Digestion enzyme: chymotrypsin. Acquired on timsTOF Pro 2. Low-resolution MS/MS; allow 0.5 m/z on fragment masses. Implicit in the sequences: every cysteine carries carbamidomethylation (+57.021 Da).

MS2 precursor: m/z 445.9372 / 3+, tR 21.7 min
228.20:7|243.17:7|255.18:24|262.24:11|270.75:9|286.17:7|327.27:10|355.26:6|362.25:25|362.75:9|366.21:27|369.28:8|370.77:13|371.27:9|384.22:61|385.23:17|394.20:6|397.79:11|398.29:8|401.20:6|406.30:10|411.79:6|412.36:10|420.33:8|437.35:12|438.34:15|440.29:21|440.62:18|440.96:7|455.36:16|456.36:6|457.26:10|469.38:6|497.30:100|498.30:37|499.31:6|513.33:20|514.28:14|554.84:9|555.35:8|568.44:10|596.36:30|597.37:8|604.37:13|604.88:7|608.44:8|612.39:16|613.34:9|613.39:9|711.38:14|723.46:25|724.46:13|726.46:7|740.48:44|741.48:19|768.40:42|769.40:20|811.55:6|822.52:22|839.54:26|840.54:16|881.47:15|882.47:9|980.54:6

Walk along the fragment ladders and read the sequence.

The neutral mass is 1334.790 Da for the 3+ precursor at m/z 445.9372.

Beginning at water plus a proton (19.018), read the y ions from the C-terminus:
y2 255.18: +236.16 = a gap (could be H + V, in either order)
y3 384.22: +129.04 = E
y4 497.30: +113.08 = L/I
y5 596.36: +99.06 = V
y6 711.38: +115.02 = D
y7 768.40: +57.02 = G
y8 881.47: +113.07 = L/I
y9 980.54: +99.07 = V
The whole peptide (MH+) lies 355.26 above the last y ion, matching residues not identified by this step

Here is the b series, read from the N-terminus and starting from a proton (1.007):
b2 228.20: +227.19 = a gap (could be A + R, or K/Q + V, or L/I + N, in either order)
b4 455.36: +227.16 = a gap (could be A + R, or K/Q + V, or L/I + N, in either order)
b5 568.44: +113.08 = L/I
b7 740.48: +172.04 = a gap (could be A + T, or D + G, in either order)
b8 839.54: +99.06 = V

Given the precursor mass, the b ion at 228.20 and the y ion at 980.54 break bonds that are 128.06 apart: K/Q

Sequence with mass gaps: [gap 227.19](K/Q)VLGDVLE[gap 236.16]. Any L could be I.

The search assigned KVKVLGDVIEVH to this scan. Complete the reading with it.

KV weighs 227.163, for the gap of 227.19.
VH weighs 236.127, for the gap of 236.16.
Whole peptide: calculated 1334.792 Da, measured 1334.790.

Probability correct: 99%
Ion assignments:
255.18,y2
384.22,y3
497.30,y4
596.36,y5
711.38,y6
768.40,y7
881.47,y8
980.54,y9
554.84,y10++
604.37,y11++
228.20,b2
455.36,b4
568.44,b5
740.48,b7
370.77,b7++
839.54,b8
420.33,b8++
366.21,y3-H2O
437.35,b4-H2O
438.34,b4-NH3
608.44,b6-NH3
440.29,p-H2O+++
385.23,y3 isotope
456.36,b4 isotope
498.30,y4 isotope
597.37,y5 isotope
741.48,b7 isotope
769.40,y7 isotope
840.54,b8 isotope
882.47,y8 isotope